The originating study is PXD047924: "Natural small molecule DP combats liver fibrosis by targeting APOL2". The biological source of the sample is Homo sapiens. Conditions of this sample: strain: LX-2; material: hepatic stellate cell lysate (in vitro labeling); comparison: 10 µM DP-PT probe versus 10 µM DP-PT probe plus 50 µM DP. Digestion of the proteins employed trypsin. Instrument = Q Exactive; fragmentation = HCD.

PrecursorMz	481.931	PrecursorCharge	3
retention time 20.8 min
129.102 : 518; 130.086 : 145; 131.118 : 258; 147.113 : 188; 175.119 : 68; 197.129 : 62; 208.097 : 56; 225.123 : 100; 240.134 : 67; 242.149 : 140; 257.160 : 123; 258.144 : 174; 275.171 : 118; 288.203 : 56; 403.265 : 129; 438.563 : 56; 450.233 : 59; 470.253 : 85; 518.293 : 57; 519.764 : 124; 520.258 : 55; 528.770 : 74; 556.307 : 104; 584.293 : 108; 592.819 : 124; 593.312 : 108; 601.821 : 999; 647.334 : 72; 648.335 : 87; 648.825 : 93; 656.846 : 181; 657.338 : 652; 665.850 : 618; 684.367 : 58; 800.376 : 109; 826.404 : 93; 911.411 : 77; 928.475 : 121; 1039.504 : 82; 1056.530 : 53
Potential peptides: {"LQGK[Dimethyl]INDEDKQK": "fairly high"}
Mods: dimethylation on K4; Calculated mass: 1442.7729 Da; Share of listed intensity explained: 69%; Bonds covered: 7 of 11; Protein match: Heat shock cognate 71 kDa protein (HSPA8, P11142); Taxon: Homo sapiens; Residues whose order the peaks leave open: G3-D7
Assignments:
m/z 129.10: y1-H2O
m/z 130.09: y1-NH3
m/z 147.11: y1
m/z 225.12: b2-NH3
m/z 242.15: b2
m/z 257.16: y2-H2O
m/z 258.14: y2-NH3
m/z 275.17: y2
m/z 403.27: y3
m/z 518.29: y4
m/z 592.82: y10-H2O 2+
m/z 593.31: y10-NH3 2+
m/z 601.82: y10 2+
m/z 647.33: y5
m/z 656.85: y11-H2O 2+
m/z 657.34: y11-NH3 2+
m/z 665.85: y11 2+